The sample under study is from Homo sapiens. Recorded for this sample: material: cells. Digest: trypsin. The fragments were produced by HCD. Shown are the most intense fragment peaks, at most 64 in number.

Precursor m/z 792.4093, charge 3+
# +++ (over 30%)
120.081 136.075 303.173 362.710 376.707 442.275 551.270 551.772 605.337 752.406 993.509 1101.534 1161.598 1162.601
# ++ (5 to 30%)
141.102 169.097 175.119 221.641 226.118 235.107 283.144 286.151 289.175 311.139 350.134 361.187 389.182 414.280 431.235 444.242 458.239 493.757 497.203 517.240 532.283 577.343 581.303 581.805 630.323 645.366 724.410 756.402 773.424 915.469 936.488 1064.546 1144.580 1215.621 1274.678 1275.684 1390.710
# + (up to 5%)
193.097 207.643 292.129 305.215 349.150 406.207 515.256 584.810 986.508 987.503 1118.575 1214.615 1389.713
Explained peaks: 175.119 = y1 | 303.173 = y2 | 431.235 = y3 | 532.283 = y4 | 645.366 = y5 | 773.424 = y6 | 936.488 = y7 | 993.509 = y8 | 1064.546 = y9 | 1161.598 = y10 | 581.303 = y10^2 | 1274.678 = y11 | 1389.713 = y12 | 442.275 = b1 | 221.641 = b1^2 | 605.337 = b2 | 752.406 = b3 | 376.707 = b3^2 | 915.469 = b4 | 458.239 = b4^2 | 986.508 = b5 | 493.757 = b5^2 | 1101.534 = b6 | 551.270 = b6^2 | 1214.615 = b7 | 286.151 = y2-17 | 515.256 = y4-17 | 756.402 = y6-17 | 1144.580 = y10-17 | 414.280 = a1 | 577.343 = a2 | 724.410 = a3 | 141.102 = int(PA-28) | 169.097 = int(PA) | 226.118 = int(PAG) | 235.107 = int(YA) | 283.144 = int(YF-28) | 292.129 = int(YQ) | 311.139 = int(YF) | 349.150 = int(GYQ) | 350.134 = int(YAD) | 389.182 = int(PAGY) | 497.203 = int(FYAD) | 517.240 = int(PAGYQ) | 630.323 = int(PAGYQI) | 120.081 = F immonium | 136.075 = Y immonium | 305.215 = cleaved tag | 551.772 = b6^2 isotope | 581.805 = y10^2 isotope | 987.503 = b5 isotope | 1162.601 = y10 isotope | 1215.621 = b7 isotope | 1275.684 = y11 isotope | 1390.710 = y12 isotope
Best hit: [TMTpro]-HYFYADLPAGYQITQQR [99%]
Mods: a TMTpro tag on the N-terminus
Calculated monoisotopic mass: 2374.2031 Da
Share of listed intensity explained: 93%
Protein's organism: Homo sapiens
Measured neutral mass: 2374.206 Da
Residues the ladder does not order: none